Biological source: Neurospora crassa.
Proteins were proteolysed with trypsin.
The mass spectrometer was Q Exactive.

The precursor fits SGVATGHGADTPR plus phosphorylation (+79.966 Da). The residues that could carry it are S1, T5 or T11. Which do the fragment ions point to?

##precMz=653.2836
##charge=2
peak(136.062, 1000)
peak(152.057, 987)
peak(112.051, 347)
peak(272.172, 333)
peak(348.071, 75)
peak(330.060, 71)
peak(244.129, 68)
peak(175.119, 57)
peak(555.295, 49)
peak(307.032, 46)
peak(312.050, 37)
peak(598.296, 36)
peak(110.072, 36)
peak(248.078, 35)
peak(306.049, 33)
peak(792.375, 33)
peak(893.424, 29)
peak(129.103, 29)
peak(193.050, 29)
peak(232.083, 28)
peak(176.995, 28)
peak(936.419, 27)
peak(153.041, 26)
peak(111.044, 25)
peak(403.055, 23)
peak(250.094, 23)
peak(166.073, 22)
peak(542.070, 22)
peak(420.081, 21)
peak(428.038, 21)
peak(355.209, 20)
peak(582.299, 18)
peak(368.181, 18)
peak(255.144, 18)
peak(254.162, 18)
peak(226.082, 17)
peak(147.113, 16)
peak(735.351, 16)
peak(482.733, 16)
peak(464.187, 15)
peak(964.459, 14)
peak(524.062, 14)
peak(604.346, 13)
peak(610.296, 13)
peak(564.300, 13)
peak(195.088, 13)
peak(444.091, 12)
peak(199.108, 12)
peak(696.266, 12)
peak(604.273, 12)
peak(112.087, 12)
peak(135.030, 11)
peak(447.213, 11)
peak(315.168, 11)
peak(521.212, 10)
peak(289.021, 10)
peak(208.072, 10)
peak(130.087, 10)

SGVATGHGADT(ph)PR, modified at T11. b7+ at 610.296 and y6+ at 696.266: consistent with T11, not with T5. Ion(s) b3+ at 244.129, b7+ at 610.296 and y6+ at 696.266: match for T11, no match for S1.

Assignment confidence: 99%
Fragment ions: 175.119 -> y1+; 272.172 -> y2+; 696.266 -> y6+; 244.129 -> b3+; 315.168 -> b4+; 610.296 -> b7+; 254.162 -> y2-H2O+; 255.144 -> y2-NH3+; 355.209 -> y3-H3PO4+; 598.296 -> y6-H3PO4+; 735.351 -> y7-H3PO4+; 368.181 -> y7-H3PO4++; 792.375 -> y8-H3PO4+; 893.424 -> y9-H3PO4+; 447.213 -> y9-H3PO4++; 964.459 -> y10-H3PO4+; 482.733 -> y10-H3PO4++; 936.419 -> b11-H3PO4+; 582.299 -> a7+; 110.072 -> imm H; 112.087 -> imm R-NH3